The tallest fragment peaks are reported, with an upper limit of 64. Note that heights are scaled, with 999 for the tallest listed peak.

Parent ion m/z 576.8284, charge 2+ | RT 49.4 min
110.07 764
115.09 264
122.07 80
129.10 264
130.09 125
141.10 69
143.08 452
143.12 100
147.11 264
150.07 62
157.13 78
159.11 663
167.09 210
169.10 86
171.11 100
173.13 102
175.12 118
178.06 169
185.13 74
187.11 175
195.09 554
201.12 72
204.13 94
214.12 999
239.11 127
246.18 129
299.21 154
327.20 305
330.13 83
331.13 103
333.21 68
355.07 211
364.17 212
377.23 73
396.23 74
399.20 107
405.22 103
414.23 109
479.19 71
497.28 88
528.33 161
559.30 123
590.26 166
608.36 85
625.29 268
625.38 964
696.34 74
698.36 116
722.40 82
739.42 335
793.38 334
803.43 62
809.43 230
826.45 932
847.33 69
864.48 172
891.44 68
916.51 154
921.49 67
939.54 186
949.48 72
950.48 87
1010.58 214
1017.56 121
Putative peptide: [Carbamyl]-VAISNPPQRK
Posterior probability: 0.99
Alternative assignments: nothing close
Modified residues: carbamylation on the N-terminus
Elemental formula: C49H85N17O15
Calculated monoisotopic mass: 1151.6411 Da
Share of listed intensity explained: 49%
Bond coverage: 7 of 9
Neutral mass: 1151.642 Da
Peak labels:
a1: 115.09
y1-H2O: 129.10
y1-NH3: 130.09
b1: 143.08
y1: 147.11
internal AI-CO: 157.13
internal IS-CO: 173.13
internal AI: 185.13
internal IS: 201.12
b2: 214.12
a3: 299.21
b3: 327.20
b4-H2O: 396.23
b4: 414.23
y9-NH3++: 497.28
y4: 528.33
y5: 625.38
y6: 739.42
y7-NH3: 809.43
y7: 826.45
y8: 939.54
y9: 1010.58

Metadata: This sample is of Homo sapiens origin. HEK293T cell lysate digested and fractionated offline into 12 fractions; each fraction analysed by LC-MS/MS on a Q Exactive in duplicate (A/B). The protein sample was treated with trypsin for digestion. Fragmentation method: HCD.